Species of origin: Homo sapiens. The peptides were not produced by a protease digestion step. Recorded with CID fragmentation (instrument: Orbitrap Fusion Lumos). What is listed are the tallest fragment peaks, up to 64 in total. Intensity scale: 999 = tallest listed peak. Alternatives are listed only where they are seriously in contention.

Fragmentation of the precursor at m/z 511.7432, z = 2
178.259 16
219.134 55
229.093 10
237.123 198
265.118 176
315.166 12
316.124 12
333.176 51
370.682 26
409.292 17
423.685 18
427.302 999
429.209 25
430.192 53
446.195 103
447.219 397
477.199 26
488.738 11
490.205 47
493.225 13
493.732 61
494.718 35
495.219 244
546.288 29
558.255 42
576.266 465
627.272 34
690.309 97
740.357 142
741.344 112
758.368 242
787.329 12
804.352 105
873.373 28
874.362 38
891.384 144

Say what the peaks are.
219.134 (y2); 333.176 (y3); 447.219 (y4); 546.288 (y5); 758.368 (y7); 265.118 (b2); 477.199 (b4); 576.266 (b5); 690.309 (b6); 804.352 (b7); 891.384 (b8); 315.166 (y3-H2O); 429.209 (y4-H2O); 430.192 (y4-NH3); 740.357 (y7-H2O); 741.344 (y7-NH3); 558.255 (b5-H2O); 787.329 (b7-NH3); 873.373 (b8-H2O); 874.362 (b8-NH3); 237.123 (a2); 229.093 (int. NN); 316.124 (int. NNS); 627.272 (int. PDVNNS)

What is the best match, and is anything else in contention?
  TYPDVNNSI (confidence 99%)

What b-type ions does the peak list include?
b2, b4, b5, b6, b7 and b8.